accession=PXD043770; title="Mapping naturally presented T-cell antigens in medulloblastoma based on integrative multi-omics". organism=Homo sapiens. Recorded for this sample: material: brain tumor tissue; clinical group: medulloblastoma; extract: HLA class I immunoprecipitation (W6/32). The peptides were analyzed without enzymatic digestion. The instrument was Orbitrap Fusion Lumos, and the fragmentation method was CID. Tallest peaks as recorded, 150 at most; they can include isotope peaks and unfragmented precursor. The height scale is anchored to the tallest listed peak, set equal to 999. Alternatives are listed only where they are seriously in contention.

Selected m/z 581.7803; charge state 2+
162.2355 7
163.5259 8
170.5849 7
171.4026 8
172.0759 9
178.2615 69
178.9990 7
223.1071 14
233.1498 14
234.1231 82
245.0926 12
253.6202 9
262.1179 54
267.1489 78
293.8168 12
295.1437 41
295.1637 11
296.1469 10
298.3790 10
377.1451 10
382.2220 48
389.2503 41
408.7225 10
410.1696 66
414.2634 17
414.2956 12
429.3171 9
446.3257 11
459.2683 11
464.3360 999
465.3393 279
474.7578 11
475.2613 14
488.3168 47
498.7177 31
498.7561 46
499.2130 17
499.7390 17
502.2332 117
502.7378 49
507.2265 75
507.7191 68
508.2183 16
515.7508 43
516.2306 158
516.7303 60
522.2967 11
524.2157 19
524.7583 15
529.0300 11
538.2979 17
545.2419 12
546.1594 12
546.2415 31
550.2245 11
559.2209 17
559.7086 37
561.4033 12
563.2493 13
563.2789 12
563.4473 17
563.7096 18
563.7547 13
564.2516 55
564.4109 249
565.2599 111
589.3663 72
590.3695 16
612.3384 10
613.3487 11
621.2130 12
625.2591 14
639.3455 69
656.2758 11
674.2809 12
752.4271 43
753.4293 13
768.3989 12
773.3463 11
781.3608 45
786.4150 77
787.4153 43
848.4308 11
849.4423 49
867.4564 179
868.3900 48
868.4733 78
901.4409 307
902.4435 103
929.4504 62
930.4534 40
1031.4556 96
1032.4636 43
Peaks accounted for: 295.1637 -> y2, 538.2979 -> y4, 639.3455 -> y5, 786.4150 -> y6, 901.4409 -> y7, 524.7583 -> y8++, 262.1179 -> b2, 377.1451 -> b3, 524.2157 -> b4, 625.2591 -> b5, 781.3608 -> b6, 868.3900 -> b7, 1031.4556 -> b8, 516.2306 -> b8++, 768.3989 -> y6-H2O, 515.7508 -> y8-H2O++, 245.0926 -> b2-NH3, 507.2265 -> b8-H2O++, 507.7191 -> b8-NH3++, 234.1231 -> a2, 410.1696 -> int FDF, 508.2183 -> b8-NH3++ isotope, 516.7303 -> b8++ isotope, 787.4153 -> y6 isotope, 902.4435 -> y7 isotope, 1032.4636 -> b8 isotope
Plausible peptides:
  NFDFTRSYL: 99%
Chemical formula: C54H75N13O16; Monoisotopic mass: 1161.5455 Da; Error: +0.5 ppm; Intensity explained: 32%; Backbone bonds with an ion: 8 of 8; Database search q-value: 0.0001; Species: Homo sapiens